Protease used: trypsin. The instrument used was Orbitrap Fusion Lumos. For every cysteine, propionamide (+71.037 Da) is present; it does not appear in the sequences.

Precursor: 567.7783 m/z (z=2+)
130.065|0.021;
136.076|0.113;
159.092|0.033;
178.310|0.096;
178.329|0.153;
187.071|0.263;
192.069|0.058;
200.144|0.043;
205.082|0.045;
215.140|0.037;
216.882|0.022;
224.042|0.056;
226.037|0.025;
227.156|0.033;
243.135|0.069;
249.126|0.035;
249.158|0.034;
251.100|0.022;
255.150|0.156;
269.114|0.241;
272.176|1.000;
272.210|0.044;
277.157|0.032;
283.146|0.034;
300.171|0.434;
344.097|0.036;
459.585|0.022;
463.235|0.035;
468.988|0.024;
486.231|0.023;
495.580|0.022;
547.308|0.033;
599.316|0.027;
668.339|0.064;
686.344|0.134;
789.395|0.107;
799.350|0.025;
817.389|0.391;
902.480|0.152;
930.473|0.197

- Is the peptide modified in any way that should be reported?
  No modification to report.

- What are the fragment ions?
  205.082 [y2 +EG], 486.231 [b4], 599.316 [b5 +I], 686.344 [b6 +S], 817.389 [b7 +M], 930.473 [b8 +L], 187.071 [y2-H2O], 668.339 [b6-H2O], 789.395 [a7], 902.480 [a8]

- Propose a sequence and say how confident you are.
  ERAEISMLEG - 0.99

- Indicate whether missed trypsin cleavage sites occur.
  Missed after R2; count 1.

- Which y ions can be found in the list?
  y2.

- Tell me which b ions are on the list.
  b4, b5, b6, b7 and b8.